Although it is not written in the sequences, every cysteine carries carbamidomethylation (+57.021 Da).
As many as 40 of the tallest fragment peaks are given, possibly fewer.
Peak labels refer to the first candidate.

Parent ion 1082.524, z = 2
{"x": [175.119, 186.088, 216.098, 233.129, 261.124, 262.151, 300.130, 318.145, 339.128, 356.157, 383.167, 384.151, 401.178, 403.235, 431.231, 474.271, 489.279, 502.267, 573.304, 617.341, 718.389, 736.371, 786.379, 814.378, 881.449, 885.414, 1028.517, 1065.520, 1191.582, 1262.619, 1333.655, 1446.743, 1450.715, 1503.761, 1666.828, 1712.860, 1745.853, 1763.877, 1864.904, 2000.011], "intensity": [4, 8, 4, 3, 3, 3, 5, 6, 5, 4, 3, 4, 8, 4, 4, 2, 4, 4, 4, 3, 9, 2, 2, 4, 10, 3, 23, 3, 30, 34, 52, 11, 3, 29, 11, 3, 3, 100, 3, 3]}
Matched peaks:
y1+: 175.12
b2+: 186.09
int. NT: 216.10
int. PY-CO: 233.13
int. PY: 261.12
y2+: 262.15
b3+: 300.13
int. PYG: 318.15
b4-H2O+: 383.17
b4-NH3+: 384.15
b4+: 401.18
int. PYGL: 431.23
y4+: 489.28
int. PYGLA: 502.27
int. PYGLAA: 573.30
y5+: 617.34
y6+: 718.39
b8-NH3+: 814.38
y7+: 881.45
b9-NH3+: 885.41
y8+: 1028.52
y9+: 1191.58
y10+: 1262.62
y11+: 1333.66
y12+: 1446.74
y13+: 1503.76
y14+: 1666.83
y15-H2O+: 1745.85
y15+: 1763.88
Ranked matches:
* ANNTPYGLAAYFYTQNLSR (very high)
Mods: none
Molecular formula: C98H142N26O30
Theoretical neutral mass: 2163.0385 Da
Explained intensity: 92%
Bonds covered: 16 of 18
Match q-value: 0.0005

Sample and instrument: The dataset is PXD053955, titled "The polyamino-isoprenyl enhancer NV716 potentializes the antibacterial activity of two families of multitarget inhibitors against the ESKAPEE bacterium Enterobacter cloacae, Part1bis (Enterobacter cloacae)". The sample was taken from Enterobacter cloacae. Sample details: strain: ATCC 23355; material: cell lysate; extract: streptavidin enrichment of click-labelled proteins. The digesting enzyme was trypsin. Analysis was carried out on Q Exactive Plus. Fragments with a clear isotope pattern were recalculated as singly charged ions.